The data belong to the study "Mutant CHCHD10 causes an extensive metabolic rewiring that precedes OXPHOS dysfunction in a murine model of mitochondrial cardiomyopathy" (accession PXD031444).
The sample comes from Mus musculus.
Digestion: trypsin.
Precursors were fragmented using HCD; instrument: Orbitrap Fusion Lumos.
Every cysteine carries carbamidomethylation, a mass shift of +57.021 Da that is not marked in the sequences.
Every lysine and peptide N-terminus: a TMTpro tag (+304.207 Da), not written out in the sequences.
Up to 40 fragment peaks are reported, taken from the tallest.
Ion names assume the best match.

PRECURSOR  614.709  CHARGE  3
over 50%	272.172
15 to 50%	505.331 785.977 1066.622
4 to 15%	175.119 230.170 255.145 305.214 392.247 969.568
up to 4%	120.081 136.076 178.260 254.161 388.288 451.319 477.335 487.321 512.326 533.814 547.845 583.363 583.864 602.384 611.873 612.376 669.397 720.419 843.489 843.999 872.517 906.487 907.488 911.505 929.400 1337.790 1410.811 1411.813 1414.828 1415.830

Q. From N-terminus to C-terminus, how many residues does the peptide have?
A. 11 residues in total.

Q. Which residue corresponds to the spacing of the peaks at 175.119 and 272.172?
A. The residue mass of proline (P) is 97.053, which matches the gap of 97.053.

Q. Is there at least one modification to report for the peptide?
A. No modification to report.

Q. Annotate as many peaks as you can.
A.
175.119	y1
272.172	y2
1337.790	y9
669.397	y9++
392.247	b1
505.331	b2
602.384	b3
785.977	b9++
254.161	y2-H2O
255.145	y2-NH3
487.321	b2-H2O
477.335	a2
872.517	PKLND internal
969.568	PPKLND internal
305.214	tag ion

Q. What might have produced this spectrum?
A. SLPPPKLNDPR
P(correct): 0.99
Other possibilities: n/a

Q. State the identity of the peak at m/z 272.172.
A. Ion y2 is the peak at m/z 272.172: the last 2 residues (PR), charge 1+.

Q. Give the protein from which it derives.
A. NADH dehydrogenase [ubiquinone] 1 subunit C2 (Ndufc2, Q9CQ54), residues 20 to 30.

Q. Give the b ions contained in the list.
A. b1, b2, b3 and b9.

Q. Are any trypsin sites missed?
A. Missed sites: 1, after K6.